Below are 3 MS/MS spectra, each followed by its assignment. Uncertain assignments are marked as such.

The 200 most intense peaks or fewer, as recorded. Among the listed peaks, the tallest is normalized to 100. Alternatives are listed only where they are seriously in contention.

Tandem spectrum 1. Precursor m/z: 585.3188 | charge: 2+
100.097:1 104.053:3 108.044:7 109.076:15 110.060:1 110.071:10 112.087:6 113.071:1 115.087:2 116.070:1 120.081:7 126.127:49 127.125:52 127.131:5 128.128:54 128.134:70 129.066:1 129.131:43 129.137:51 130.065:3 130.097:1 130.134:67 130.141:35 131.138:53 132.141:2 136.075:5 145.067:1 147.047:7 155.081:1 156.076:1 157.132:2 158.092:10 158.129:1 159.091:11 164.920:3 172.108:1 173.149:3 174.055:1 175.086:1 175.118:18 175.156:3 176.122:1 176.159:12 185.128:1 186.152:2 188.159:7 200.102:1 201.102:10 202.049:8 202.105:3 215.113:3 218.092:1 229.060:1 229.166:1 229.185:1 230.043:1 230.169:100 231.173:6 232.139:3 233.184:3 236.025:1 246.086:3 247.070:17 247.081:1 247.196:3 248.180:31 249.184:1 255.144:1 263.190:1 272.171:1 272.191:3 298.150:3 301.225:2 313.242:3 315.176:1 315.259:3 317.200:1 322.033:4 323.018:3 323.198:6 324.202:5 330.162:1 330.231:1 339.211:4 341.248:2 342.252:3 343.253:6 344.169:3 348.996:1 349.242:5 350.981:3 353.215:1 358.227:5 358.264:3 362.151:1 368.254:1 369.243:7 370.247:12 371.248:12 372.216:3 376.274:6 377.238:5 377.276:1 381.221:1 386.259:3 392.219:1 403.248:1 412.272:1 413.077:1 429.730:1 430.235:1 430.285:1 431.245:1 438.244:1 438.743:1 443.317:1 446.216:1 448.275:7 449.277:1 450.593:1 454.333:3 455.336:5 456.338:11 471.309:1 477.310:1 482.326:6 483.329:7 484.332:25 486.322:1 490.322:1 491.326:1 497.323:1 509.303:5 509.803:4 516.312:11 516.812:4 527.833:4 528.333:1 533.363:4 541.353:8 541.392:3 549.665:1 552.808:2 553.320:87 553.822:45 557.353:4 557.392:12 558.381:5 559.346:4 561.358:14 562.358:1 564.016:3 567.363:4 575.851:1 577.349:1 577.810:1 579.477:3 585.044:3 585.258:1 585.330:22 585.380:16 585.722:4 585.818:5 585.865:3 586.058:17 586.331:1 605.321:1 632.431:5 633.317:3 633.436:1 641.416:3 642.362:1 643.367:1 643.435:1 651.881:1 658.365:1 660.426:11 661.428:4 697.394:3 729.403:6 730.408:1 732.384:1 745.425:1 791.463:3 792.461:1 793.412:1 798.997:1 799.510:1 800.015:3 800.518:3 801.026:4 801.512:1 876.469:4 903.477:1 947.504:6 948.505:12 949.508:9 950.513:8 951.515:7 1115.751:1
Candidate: (tmt)-FAIVMM(ox)GR
Est. probability: 70%
Other possibilities: (tmt)-FAIVM(ox)MGR (15%)
Source protein: Ubiquitin carboxyl-terminal hydrolase 7 (Usp7, Q6A4J8)
Taxon: Mus musculus
Neutral mass: 1168.623 Da
Labelled peaks (first sequence): 104.053 = imm M; 112.087 = imm R-NH3; 120.081 = imm F; 126.127 = reporter; 127.125 = reporter; 127.131 = reporter; 128.128 = reporter; 128.134 = reporter; 129.131 = reporter; 129.137 = reporter; 130.134 = reporter; 130.141 = reporter; 131.138 = reporter; 132.141 = reporter isotope; 158.092 = y1-NH3; 175.118 = y1; 176.122 = y1 isotope; 215.113 = y2-NH3; 230.169 = cleaved tag; 231.173 = cleaved tag isotope; 232.139 = y2; 315.176 = y3-CH4SO; 349.242 = a1; 362.151 = y3-NH3; 377.238 = b1; 446.216 = y4-CH4SO; 448.275 = b2; 449.277 = b2 isotope; 533.363 = a3; 553.320 = precursor-CH4SO(2+); 553.822 = precursor-CH4SO(2+) isotope; 561.358 = b3; 562.358 = b3 isotope; 632.431 = a4; 633.436 = a4 isotope; 658.365 = y6-CH4SO; 660.426 = b4; 661.428 = b4 isotope; 729.403 = y7-CH4SO; 730.408 = y7-CH4SO isotope; 791.463 = b5; 792.461 = b5 isotope

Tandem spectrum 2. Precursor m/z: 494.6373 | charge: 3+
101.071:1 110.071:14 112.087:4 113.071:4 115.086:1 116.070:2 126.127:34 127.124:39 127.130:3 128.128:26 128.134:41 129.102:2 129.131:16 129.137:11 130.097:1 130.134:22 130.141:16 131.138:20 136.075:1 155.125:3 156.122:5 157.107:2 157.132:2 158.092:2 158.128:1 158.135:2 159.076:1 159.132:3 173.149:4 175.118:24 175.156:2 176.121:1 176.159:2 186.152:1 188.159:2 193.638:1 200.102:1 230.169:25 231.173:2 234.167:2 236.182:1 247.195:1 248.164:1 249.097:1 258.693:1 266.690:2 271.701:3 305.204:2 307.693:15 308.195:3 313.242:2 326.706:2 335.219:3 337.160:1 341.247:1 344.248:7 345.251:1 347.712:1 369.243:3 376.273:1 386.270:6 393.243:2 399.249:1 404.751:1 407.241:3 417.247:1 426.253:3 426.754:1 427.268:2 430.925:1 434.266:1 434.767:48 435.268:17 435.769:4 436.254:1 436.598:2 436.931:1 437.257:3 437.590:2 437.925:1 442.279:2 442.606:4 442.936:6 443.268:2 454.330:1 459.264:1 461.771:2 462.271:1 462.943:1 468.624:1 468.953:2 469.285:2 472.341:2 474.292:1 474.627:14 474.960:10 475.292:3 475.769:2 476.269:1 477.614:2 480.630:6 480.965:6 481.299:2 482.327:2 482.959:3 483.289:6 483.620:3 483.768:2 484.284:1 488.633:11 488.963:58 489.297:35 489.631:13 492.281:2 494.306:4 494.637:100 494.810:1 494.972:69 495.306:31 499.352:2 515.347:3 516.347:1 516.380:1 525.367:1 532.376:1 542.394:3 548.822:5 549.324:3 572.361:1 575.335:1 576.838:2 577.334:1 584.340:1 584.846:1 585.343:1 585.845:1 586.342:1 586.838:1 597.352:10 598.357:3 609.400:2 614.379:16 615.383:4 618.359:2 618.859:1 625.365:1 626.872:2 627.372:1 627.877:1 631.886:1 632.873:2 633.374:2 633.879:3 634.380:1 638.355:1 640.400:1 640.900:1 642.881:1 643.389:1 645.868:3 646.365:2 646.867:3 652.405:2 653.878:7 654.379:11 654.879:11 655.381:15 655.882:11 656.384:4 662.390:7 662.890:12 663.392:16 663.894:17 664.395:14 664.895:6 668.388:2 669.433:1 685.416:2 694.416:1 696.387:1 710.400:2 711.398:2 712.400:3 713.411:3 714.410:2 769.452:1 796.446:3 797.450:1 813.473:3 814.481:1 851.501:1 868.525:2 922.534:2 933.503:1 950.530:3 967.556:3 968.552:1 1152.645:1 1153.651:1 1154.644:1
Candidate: (tmt)-RIDAQHK(tmt)R
Est. probability: 99%
Other possibilities: none close
Backbone bonds with an ion: 7 of 7
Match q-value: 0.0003
Source protein: Propionyl-CoA carboxylase beta chain, mitochondrial (Pccb, Q99MN9)
Taxon: Mus musculus
Neutral mass: 1480.890 Da
Labelled peaks: 101.071 = imm Q; 110.071 = imm H; 112.087 = imm R-NH3; 126.127 = reporter; 127.124 = reporter; 127.130 = reporter; 128.128 = reporter; 128.134 = reporter; 129.131 = reporter; 129.137 = reporter; 130.134 = reporter; 130.141 = reporter; 131.138 = reporter; 157.107 = y1-H2O; 158.092 = y1-NH3; 175.118 = y1; 176.121 = y1 isotope; 193.638 = b1(2+); 200.102 = internal-AQ; 230.169 = cleaved tag; 231.173 = cleaved tag isotope; 266.690 = y2(2+); 307.693 = b3(2+); 308.195 = b3(2+) isotope; 326.706 = y3-NH3(2+); 335.219 = y3(2+); 337.160 = internal-AQH; 386.270 = b1; 399.249 = y4(2+); 407.241 = b5(2+); 426.253 = y5-NH3(2+); 426.754 = y5-NH3(2+) isotope; 434.767 = y5(2+); 435.268 = y5(2+) isotope; 435.769 = y5(2+) 2nd isotope; 475.769 = b6(2+); 476.269 = b6(2+) isotope; 482.327 = b2-NH3; 483.768 = y6-NH3(2+); 488.633 = precursor-H2O(3+); 488.963 = precursor-NH3(3+); 489.297 = precursor-NH3(3+) isotope; 489.631 = precursor-NH3(3+) 2nd isotope; 492.281 = y6(2+); 494.637 = precursor(3+); 494.972 = precursor(3+) isotope; 495.306 = precursor(3+) 2nd isotope; 499.352 = b2; 515.347 = y2-NH3; 516.347 = y2-NH3 isotope; 532.376 = y2; 548.822 = y7(2+); 549.324 = y7(2+) isotope; 597.352 = b3-NH3; 598.357 = b3-NH3 isotope; 614.379 = b3; 615.383 = b3 isotope; 652.405 = y3-NH3; 668.388 = b4-NH3; 669.433 = y3; 685.416 = b4; 694.416 = internal-AQHK(tmt); 796.446 = b5-NH3; 797.450 = b5-NH3 isotope; 813.473 = b5; 814.481 = b5 isotope; 851.501 = y5-NH3; 868.525 = y5; 922.534 = a6; 933.503 = b6-NH3; 950.530 = b6

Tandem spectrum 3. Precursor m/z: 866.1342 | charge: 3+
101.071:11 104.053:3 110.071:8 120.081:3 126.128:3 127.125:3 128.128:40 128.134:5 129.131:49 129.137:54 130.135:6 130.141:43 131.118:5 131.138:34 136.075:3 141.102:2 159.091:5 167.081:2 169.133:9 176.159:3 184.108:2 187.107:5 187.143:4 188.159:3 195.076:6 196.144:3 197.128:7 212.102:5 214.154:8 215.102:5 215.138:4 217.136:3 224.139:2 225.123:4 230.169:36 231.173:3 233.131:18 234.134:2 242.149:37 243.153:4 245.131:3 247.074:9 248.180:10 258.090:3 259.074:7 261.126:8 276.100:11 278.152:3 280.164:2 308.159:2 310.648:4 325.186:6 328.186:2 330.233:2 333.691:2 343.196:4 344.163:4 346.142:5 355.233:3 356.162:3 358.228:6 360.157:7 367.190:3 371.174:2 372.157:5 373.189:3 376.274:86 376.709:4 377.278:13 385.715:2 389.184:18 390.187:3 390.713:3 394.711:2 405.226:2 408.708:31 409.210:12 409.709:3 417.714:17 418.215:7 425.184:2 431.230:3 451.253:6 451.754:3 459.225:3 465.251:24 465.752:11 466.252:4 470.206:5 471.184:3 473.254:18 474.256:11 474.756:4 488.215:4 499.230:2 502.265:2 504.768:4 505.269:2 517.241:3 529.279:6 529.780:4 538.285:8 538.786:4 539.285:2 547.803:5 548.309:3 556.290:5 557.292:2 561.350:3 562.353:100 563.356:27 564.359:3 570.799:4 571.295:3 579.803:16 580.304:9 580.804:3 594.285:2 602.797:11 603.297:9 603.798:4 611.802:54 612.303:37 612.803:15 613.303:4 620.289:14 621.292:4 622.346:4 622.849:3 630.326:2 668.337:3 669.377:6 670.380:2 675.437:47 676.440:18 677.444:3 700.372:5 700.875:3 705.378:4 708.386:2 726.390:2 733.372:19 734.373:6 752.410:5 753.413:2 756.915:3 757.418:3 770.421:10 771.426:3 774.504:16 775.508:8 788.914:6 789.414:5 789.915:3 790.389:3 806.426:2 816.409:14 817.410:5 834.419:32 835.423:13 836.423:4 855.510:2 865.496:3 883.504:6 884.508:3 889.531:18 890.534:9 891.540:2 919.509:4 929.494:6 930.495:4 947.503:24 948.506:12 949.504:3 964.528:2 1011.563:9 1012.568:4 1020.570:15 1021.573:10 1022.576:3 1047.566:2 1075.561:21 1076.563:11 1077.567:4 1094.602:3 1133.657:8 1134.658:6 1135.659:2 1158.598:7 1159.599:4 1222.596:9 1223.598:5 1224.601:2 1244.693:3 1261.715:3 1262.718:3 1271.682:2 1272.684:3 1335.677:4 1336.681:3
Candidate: (tmt)-QDM(ox)LTLQM(ox)IQLMDVLWK(tmt)
Est. probability: 99%
Other possibilities: none close
Backbone bonds with an ion: 16 of 16
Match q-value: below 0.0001
Neutral mass: 2595.381 Da
Labelled peaks: 101.071 = imm Q; 104.053 = imm M; 126.128 = reporter; 127.125 = reporter; 128.128 = reporter; 128.134 = reporter; 129.131 = reporter; 129.137 = reporter; 130.135 = reporter; 130.141 = reporter; 131.138 = reporter; 159.091 = imm W; 187.107 = internal-DV-CO; 187.143 = internal-LT-CO; 197.128 = internal-LT-H2O; 214.154 = internal-LQ-CO; 215.102 = internal-DV; 215.138 = internal-LT; 217.136 = internal-LM-CO; 230.169 = cleaved tag; 231.173 = cleaved tag isotope; 233.131 = internal-M(ox)L-CO; 234.134 = internal-M(ox)L-CO isotope; 242.149 = internal-LQ; 243.153 = internal-LQ isotope; 245.131 = internal-LM; 247.074 = internal-MD; 261.126 = internal-M(ox)L; 276.100 = internal-QM(ox); 325.186 = internal-TLQ-H2O; 328.186 = internal-DVL; 330.233 = a1; 343.196 = internal-TLQ; 346.142 = internal-MDV; 355.233 = internal-IQL; 358.228 = b1; 360.157 = internal-LMD; 373.189 = internal-QLM; 376.274 = y1; 377.278 = y1 isotope; 389.184 = internal-LQM(ox); 390.187 = internal-LQM(ox) isotope; 459.225 = internal-LMDV; 473.254 = b2; 474.256 = b2 isotope; 488.215 = internal-QLMD; 502.265 = internal-LQM(ox)I; 517.241 = internal-QM(ox)IQ; 556.290 = b3-CH4SO; 557.292 = b3-CH4SO isotope; 562.353 = y2; 563.356 = y2 isotope; 564.359 = y2 2nd isotope; 620.289 = b3; 621.292 = b3 isotope; 669.377 = b4-CH4SO; 670.380 = b4-CH4SO isotope; 675.437 = y3; 676.440 = y3 isotope; 677.444 = y3 2nd isotope; 705.378 = a4; 733.372 = b4; 734.373 = b4 isotope; 752.410 = y10-H2O(2+); 770.421 = b5-CH4SO; 771.426 = b5-CH4SO isotope; 774.504 = y4; 775.508 = y4 isotope; 806.426 = a5; 816.409 = b5-H2O; 817.410 = b5-H2O isotope; 834.419 = b5; 835.423 = b5 isotope; 836.423 = b5 2nd isotope; 883.504 = b6-CH4SO; 884.508 = b6-CH4SO isotope; 889.531 = y5; 890.534 = y5 isotope; 891.540 = y5 2nd isotope; 919.509 = a6; 929.494 = b6-H2O; 930.495 = b6-H2O isotope; 947.503 = b6; 948.506 = b6 isotope; 949.504 = b6 2nd isotope; 1011.563 = b7-CH4SO; 1012.568 = b7-CH4SO isotope; 1020.570 = y6; 1021.573 = y6 isotope; 1022.576 = y6 2nd isotope; 1047.566 = a7; 1075.561 = b7; 1076.563 = b7 isotope; 1077.567 = b7 2nd isotope; 1133.657 = y7; 1134.658 = y7 isotope; 1135.659 = y7 2nd isotope; 1158.598 = b8-CH4SO; 1159.599 = b8-CH4SO isotope; 1222.596 = b8; 1223.598 = b8 isotope; 1224.601 = b8 2nd isotope; 1244.693 = y8-NH3; 1261.715 = y8; 1262.718 = y8 isotope; 1271.682 = b9-CH4SO; 1272.684 = b9-CH4SO isotope; 1335.677 = b9; 1336.681 = b9 isotope

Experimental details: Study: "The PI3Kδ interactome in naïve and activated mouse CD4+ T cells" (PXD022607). The biological source of the sample is Mus musculus. Sample details: material: CD4+ T cell blasts; extract: streptavidin affinity purification; mixed: p110δ-AviTag vs control pull-down, unstimulated vs TCR-stimulated. Proteins were cut into peptides with trypsin. Recorded with HCD fragmentation (instrument: Q Exactive Plus).